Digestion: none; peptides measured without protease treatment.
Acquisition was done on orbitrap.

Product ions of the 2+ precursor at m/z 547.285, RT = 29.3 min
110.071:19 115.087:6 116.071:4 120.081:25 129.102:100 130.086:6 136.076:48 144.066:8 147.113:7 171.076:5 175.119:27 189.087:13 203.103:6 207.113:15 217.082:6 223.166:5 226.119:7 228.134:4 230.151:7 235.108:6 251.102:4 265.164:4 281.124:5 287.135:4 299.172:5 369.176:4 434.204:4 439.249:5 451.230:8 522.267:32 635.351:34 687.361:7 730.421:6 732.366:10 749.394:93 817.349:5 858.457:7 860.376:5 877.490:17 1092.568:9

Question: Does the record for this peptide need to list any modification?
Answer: None.

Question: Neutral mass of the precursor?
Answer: First m/z − 1.00728, then × 2: 1092.555 Da.

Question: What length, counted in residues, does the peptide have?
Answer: 9 amino acid residues.

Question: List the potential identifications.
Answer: DTKNIAFER - 99%

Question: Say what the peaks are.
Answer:
- 120.081: imm. F
- 175.119: y1
- 189.087: a2
- 217.082: b2
- 228.134: int NI
- 230.151: int TK
- 287.135: y2-NH3
- 299.172: int NIA
- 434.204: y3-NH3
- 439.249: y7²⁺
- 451.230: y3
- 522.267: y4
- 635.351: y5
- 732.366: y6-NH3
- 749.394: y6
- 877.490: y7

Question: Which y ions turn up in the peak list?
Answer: y1, y3, y4, y5, y6 and y7.